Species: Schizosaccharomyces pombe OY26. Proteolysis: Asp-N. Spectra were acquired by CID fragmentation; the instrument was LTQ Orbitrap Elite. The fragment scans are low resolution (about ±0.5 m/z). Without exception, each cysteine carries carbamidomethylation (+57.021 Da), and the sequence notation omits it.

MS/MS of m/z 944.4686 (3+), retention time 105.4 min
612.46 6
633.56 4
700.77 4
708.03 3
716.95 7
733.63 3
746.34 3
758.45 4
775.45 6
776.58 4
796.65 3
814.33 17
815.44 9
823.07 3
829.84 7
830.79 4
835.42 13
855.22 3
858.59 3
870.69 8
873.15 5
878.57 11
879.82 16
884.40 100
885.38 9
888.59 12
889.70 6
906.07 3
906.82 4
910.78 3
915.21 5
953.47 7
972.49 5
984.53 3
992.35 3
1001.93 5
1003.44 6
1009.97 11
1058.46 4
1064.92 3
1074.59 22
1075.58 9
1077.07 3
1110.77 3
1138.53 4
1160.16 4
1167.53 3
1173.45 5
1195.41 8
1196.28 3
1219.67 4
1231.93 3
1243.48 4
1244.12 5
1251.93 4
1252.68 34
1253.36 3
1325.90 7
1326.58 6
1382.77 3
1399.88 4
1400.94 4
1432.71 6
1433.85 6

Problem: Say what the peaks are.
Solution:
814.33: y6
1074.59: y8 +FL
972.49: y16 2+
1110.77: y18 2+ +YI
612.46: b6
775.45: b7 +Y
888.59: b8 +I
1003.44: b9 +D
1432.71: b13
716.95: b13 2+
879.82: b16 2+ +PEV
1009.97: b18 2+ +FL
835.42: b22 3+
884.40: b23 3+ +F
758.45: b7-NH3
870.69: b16-H2O 2+ or b8-H2O
815.44: y6 isotope
889.70: b8 isotope
1075.58: y8 isotope
1433.85: b13 isotope

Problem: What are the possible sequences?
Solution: DALAKIYIDSNNNPEVFLKENNFY (99%)

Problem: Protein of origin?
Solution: Probable clathrin heavy chain (chc1, Q10161), residues 874 to 897.

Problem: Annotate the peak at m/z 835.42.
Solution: At m/z 835.42: b22 3+, corresponding to the first 22 residues (DALAKIYIDSNNNPEVFLKENN), charge 3+.